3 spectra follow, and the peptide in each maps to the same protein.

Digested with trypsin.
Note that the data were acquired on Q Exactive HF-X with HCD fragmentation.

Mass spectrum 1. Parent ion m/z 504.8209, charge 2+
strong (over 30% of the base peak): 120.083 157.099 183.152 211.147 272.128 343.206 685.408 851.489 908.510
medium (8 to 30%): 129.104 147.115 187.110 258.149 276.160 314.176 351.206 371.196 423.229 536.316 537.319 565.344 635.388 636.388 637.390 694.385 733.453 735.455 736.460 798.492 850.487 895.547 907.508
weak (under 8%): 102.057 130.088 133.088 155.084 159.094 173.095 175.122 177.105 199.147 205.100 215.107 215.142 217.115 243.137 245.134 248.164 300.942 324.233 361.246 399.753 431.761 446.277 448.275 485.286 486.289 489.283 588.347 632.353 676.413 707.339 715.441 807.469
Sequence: LPLPVNVTR, 0.99
Peaks accounted for:
- y1, 175.122
- a2, 183.152
- b2, 211.147
- b3, 324.233
- y6(2+), 343.206
- y7(2+), 399.753
- y8(2+), 448.275
- y4, 489.283
- y5, 588.347
- y6, 685.408
- b7, 733.453
- y7, 798.492
- y8, 895.547
Likely co-fragmented peptide: VGDVVLFEK, charge 2, m/z 503.29; its peaks: y1 147.115, b2 157.099, b3 272.128, y2 276.160, b4 371.196, y3 423.229, y4 536.316, y5 635.388

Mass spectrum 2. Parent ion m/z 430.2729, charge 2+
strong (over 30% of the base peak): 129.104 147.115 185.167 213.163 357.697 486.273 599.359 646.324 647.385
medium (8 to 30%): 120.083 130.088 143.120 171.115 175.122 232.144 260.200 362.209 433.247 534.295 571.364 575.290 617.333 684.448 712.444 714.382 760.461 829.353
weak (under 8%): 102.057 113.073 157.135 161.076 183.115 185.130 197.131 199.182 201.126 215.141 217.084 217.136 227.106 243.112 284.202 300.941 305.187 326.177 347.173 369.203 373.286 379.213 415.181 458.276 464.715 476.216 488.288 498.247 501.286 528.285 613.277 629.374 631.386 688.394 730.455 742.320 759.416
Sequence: VIITAGGTK, 0.99
Peaks accounted for:
- y1-H2O, 129.104
- y1-NH3, 130.088
- y1, 147.115
- a2, 185.167
- b2, 213.163
- y3, 305.187
- y4, 362.209
- y5, 433.247
- y6, 534.295
- y7-H2O, 629.374
- y7, 647.385
- y8, 760.461

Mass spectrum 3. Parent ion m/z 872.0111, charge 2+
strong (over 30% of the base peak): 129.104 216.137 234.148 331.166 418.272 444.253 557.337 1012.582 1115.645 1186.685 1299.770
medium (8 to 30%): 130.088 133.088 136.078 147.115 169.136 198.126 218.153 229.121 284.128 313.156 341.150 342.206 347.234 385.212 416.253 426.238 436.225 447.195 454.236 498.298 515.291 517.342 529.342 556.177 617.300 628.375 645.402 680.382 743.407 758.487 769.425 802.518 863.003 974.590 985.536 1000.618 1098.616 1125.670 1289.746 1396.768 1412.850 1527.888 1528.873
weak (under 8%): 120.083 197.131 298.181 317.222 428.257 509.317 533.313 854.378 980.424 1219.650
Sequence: SKDLIADEILQVALSK, 0.99
Peaks accounted for:
- y1-H2O, 129.104
- y1-NH3, 130.088
- y1, 147.115
- b2-H2O, 198.126
- b2, 216.137
- internal DL, 229.121
- y2, 234.148
- b3-H2O, 313.156
- b3, 331.166
- internal DLI, 342.206
- y3, 347.234
- a4, 416.253
- y4, 418.272
- b4-H2O, 426.238
- b4, 444.253
- y5, 517.342
- a5, 529.342
- b5, 557.337
- b6, 628.375
- y6, 645.402
- b7, 743.407
- y7, 758.487
- p-H2O(2+), 863.003
- b9, 985.536
- y9, 1000.618
- b10, 1098.616
- y10, 1115.645
- y11, 1186.685
- y12, 1299.770
- y13, 1412.850
- y14, 1527.888

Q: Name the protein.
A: Coenzyme A biosynthesis bifunctional protein CoaBC (coaBC, A0AAW8RBM8, Carnobacterium divergens).

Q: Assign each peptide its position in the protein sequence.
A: VIITAGGTK (193-201), LPLPVNVTR (242-250), SKDLIADEILQVALSK (383-398).

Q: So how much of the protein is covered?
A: The peptides include 34 of the 401 residues of the protein (8%).